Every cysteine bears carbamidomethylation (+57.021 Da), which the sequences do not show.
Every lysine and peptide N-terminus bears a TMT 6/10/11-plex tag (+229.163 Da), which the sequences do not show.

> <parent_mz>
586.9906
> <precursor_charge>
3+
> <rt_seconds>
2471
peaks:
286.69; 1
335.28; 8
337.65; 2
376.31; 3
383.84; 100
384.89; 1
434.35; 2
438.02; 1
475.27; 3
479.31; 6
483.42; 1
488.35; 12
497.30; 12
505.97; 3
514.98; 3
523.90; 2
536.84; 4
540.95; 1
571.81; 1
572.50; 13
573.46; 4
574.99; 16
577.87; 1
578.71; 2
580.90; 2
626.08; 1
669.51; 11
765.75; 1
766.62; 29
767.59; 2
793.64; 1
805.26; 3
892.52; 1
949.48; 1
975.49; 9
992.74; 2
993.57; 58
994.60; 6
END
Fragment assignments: 376.31 -> y1 +K | 475.27 -> y2 +V | 572.50 -> y3 +P | 669.51 -> y4 +P | 335.28 -> y4++ | 766.62 -> y5 +P | 383.84 -> y5++ | 805.26 -> b5 | 892.52 -> b6 +S | 993.57 -> b7 +T | 497.30 -> b7++ | 975.49 -> b7-H2O | 488.35 -> b7-H2O++ | 536.84 -> b8-H2O++ | 573.46 -> y3 isotope | 767.59 -> y5 isotope | 994.60 -> b7 isotope
Top hit: SHGYMSTPPPVK, probability 99%
Modified residues: only the fixed ones
Calculated mass: 1757.9540 Da
Precursor error: -2.3 ppm
Share of listed intensity explained: 84%
Cleavages seen: 7 of 11
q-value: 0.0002
Source protein: Protein FAM210A (Fam210a, Q8BGY7)
Location: 219-230
Protein's organism: Mus musculus
Neutral mass: 1757.950 Da
Residues whose order the peaks leave open: S1-M5

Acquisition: The biological source of the sample is Mus musculus. Experimental condition: strain: Diversity Outbred; material: heart; mixed in run: 10 mice of ages 6, 12 and 18 months, both sexes. Enzymatic digestion was performed using trypsin. Run on Orbitrap Fusion, fragmented with CID. Low-resolution MS/MS; allow 0.5 m/z on fragment masses.